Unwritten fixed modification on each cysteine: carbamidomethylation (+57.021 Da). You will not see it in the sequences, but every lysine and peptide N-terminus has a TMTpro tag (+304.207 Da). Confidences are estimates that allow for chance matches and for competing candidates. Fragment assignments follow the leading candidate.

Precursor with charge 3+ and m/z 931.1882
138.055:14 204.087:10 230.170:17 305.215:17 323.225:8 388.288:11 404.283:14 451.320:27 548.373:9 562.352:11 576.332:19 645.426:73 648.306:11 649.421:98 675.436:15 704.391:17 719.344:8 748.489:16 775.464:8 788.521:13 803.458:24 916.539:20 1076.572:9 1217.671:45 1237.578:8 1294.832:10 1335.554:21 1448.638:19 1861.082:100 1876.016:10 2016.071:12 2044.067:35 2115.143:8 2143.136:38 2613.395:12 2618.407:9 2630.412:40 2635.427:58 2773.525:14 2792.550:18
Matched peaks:
451.32	y1
649.42	y3
748.49	y4
1294.83	y6
1876.02	y10
404.28	b1
576.33	b3
704.39	b4
803.46	b5
916.54	b6
1076.57	b7
2044.07	b12
2143.14	b13
775.46	a5
2016.07	a12
2115.14	a13
305.22	whole tag
Putative peptide: VGDQVICYEENKVPTK
P(correct): 0.99
Modifications: only the fixed ones | Mass error: +0.7 ppm | Cleavages seen: 10 of 15 | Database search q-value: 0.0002 | Source protein: Translation initiation factor IF-2, mitochondrial (Mtif2, A0ABZ3NN93) | Organism: Rattus norvegicus | Measured neutral mass: 2790.543 Da | Stretches of unproven order: G2-D3, Y8-E10, N11-K12, P14-T15
Probable second peptide in the scan: SGIIIGAEGDPPK/2 at m/z 931.55, with y2 548.37, b3 562.35, y3 645.43, b4 675.44, b5 788.52, b10 1217.67

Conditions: Sample organism: Rattus norvegicus. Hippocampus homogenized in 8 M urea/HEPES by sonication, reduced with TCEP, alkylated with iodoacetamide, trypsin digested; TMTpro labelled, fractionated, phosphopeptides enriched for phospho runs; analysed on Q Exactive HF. The sample: material: hippocampus; time: young adult (8 weeks old at start); tmt mix: ethanol gavage and water gavage rats; fraction: 2. The peptides result from digestion with trypsin. The data come from Q Exactive HF.